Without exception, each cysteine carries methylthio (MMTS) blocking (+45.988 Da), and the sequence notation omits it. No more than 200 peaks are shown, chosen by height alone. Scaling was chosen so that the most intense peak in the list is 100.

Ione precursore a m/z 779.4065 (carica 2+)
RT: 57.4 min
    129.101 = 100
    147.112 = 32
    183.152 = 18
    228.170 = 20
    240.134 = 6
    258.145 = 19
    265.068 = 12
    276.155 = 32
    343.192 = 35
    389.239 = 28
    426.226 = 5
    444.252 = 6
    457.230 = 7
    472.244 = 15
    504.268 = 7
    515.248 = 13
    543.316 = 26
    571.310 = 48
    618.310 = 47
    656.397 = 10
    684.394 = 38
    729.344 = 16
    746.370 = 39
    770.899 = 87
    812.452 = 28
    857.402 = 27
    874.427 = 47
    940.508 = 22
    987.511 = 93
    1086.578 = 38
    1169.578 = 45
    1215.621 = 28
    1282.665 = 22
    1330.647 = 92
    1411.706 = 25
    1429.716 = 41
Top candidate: KVDEVLQQGGDIEK
Match probability: 0.99
PTMs: none
Precursor mass error: -3.9 ppm
Cleavages seen: 12 of 13
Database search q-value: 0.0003
Protein match: Saposin B-type domain-containing protein (HPBE_LOCUS9842, A0A183FQ61)
Position in protein: 36-49
Organism: Heligmosomoides polygyrus
Observed mass: 1556.798 Da
Fragment ions: 129.101: y1-18, 147.112: y1, 228.170: b2, 258.145: y2-18, 276.155: y2, 389.239: y3, 457.230: int DEVL, 472.244: b4, 504.268: y4, 543.316: a5, 571.310: b5, 618.310: y6, 656.397: a6, 684.394: b6, 729.344: y7-17, 746.370: y7, 770.899: parent-17^2+, 812.452: b7, 857.402: y8-17, 874.427: y8, 940.508: b8, 987.511: y9, 1086.578: y10, 1169.578: b11, 1215.621: y11, 1282.665: b12, 1330.647: y12, 1411.706: b13, 1429.716: y13

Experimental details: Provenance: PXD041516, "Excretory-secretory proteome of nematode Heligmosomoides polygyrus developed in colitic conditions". The biological material was derived from Heligmosomoides polygyrus bakeri. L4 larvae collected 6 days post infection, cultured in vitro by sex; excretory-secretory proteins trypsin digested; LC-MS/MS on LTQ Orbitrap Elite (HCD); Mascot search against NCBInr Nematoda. Recorded for this sample: material: excretory-secretory products; time: L4 stage (6 days post infection). Peptides were generated by digestion with trypsin. What were the spectra measured on? LTQ Orbitrap Elite.